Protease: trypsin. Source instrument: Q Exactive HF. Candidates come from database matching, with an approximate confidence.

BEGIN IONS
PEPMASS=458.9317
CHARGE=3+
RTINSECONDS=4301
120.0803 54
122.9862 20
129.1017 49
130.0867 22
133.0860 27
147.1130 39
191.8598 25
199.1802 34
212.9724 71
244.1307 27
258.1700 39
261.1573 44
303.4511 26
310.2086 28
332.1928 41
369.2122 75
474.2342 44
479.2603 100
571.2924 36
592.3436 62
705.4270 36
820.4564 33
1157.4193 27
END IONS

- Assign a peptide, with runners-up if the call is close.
  LSC[Propionamide]VPVLIFANK
How sure: 0.99
Other candidates: nothing close

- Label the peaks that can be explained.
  {"147.1130": "y1", "261.1573": "y2", "332.1928": "y3", "479.2603": "y4", "592.3436": "y5", "705.4270": "y6", "474.2342": "b4", "571.2924": "b5", "129.1017": "y1-H2O", "130.0867": "y1-NH3", "244.1307": "y2-NH3", "120.0803": "imm. F"}

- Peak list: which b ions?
  b4 and b5.